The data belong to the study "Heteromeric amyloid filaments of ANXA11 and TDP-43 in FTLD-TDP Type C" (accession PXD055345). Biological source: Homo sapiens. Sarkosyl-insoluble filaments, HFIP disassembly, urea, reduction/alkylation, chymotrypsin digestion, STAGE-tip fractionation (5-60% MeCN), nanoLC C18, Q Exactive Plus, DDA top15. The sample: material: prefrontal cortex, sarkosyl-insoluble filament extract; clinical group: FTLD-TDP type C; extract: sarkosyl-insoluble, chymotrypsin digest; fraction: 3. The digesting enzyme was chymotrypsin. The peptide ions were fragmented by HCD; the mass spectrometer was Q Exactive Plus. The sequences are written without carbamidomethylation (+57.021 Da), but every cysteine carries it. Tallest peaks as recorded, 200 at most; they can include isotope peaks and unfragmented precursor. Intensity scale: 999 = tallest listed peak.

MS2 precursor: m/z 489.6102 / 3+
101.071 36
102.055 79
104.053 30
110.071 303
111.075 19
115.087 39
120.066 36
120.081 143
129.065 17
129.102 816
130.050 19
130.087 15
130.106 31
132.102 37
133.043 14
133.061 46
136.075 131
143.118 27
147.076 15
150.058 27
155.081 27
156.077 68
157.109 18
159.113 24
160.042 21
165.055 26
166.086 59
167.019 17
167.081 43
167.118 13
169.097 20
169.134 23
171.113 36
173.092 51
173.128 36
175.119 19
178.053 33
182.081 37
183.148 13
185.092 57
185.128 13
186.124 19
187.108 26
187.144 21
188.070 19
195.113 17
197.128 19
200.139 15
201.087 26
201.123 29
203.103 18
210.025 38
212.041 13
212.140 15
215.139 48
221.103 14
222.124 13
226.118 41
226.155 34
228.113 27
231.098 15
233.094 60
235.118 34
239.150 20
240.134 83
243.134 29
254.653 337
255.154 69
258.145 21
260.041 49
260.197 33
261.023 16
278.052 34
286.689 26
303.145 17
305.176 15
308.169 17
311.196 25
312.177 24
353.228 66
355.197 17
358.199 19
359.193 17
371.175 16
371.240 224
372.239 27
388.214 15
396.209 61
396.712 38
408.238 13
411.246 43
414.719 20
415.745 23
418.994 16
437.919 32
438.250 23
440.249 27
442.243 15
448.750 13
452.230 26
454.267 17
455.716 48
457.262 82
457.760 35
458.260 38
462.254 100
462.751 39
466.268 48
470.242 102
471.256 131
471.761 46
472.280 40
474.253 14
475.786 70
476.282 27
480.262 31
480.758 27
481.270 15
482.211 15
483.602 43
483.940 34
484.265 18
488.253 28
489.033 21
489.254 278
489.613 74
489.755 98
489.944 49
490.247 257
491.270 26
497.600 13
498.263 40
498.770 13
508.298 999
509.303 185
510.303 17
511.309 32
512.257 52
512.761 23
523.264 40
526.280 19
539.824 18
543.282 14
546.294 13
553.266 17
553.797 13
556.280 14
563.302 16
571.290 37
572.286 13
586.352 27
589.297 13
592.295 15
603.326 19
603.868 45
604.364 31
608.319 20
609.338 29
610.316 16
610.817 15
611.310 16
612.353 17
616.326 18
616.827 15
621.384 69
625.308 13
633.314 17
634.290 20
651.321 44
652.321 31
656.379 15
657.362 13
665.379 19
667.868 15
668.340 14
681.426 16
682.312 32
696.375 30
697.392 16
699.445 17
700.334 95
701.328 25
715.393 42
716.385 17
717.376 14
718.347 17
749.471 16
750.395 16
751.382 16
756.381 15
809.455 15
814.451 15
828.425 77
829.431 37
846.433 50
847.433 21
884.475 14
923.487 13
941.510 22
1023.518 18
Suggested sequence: EMKVTEKIPVRH
Match confidence: very high
Also possible: none found
Mods: none | Chemical formula: C64H111N19O18S | Precursor error: +0.9 ppm | Share of listed intensity explained: 39% | From protein: Heterogeneous nuclear ribonucleoprotein U (HNRNPU, Q00839) | Position in protein: 337-348 | Specificity: one end was not made by the enzyme
Ions assigned: a1 at 102.055, imm(M) at 104.053, imm(H) at 110.071, imm(H) isotope at 111.075, y1 at 156.077, internal PV-28 at 169.134, internal VT-28 at 173.128, internal PV at 197.128, internal VT at 201.123, internal TE-28 at 203.103, internal TE at 231.098, a2 at 233.094, internal EK-18 at 240.134, y4^2+ at 254.653, y4^2+ isotope at 255.154, internal EK at 258.145, y5^2+ at 311.196, y2 at 312.177, internal PVR at 353.228, internal TEK at 359.193, b3-18 at 371.175, y3 at 411.246, b7-18^2+ at 414.719, internal KVTE at 458.260, b4-18 at 470.242, b8-18^2+ at 471.256, b8-18^2+ isotope at 471.761, internal TEKI at 472.280, b8^2+ at 480.262, precursor-18^3+ at 483.602, precursor-18^3+ isotope at 483.940, y4-17 at 491.270, y4 at 508.298, y4 isotope at 509.303, y4 2nd isotope at 510.303, y9^2+ at 539.824, b5-18 at 571.290, b5 at 589.297, y10^2+ at 603.868, y5 at 621.384, b11^2+ at 656.379, b6-18 at 700.334, b6 at 718.347, y6 at 749.471, b7-18 at 828.425, b7-18 isotope at 829.431, b7 at 846.433, b7 isotope at 847.433, b8-18 at 941.510